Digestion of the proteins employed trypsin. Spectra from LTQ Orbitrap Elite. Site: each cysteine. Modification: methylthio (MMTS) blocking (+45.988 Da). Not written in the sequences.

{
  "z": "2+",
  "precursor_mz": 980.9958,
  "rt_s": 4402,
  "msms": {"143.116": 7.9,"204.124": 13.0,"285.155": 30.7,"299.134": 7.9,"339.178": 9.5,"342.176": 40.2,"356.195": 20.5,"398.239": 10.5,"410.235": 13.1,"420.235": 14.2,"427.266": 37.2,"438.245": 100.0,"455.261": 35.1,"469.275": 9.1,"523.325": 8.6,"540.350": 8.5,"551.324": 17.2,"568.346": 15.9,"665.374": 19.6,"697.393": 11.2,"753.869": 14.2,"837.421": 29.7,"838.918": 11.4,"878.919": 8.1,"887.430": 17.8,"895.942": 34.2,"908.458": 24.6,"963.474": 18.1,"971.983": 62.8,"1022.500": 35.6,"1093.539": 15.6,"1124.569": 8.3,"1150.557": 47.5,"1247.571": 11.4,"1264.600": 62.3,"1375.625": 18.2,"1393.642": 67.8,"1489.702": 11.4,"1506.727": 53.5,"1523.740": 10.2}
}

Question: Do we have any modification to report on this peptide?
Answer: Yes, this peptide carries deamidation on Q7.

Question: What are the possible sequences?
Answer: AVNGLLQ(deam)NGANAGDNLPHGK, firm

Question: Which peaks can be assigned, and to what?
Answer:
143.116 → a2
285.155 → b3
342.176 → b4
398.239 → int(NGLL)
420.235 → y4-H2O
427.266 → a5
438.245 → y4
455.261 → b5
540.350 → a6
551.324 → y5
568.346 → b6
665.374 → y6
697.393 → b7
753.869 → y15^2+
837.421 → y8
838.918 → y17^2+
887.430 → y18-NH3^2+
895.942 → y18^2+
908.458 → y9
971.983 → p-H2O^2+
1022.500 → y10
1093.539 → y11
1124.569 → b12
1150.557 → y12
1247.571 → y13-NH3
1264.600 → y13
1375.625 → y14-H2O
1393.642 → y14
1489.702 → y15-NH3
1506.727 → y15
1523.740 → b16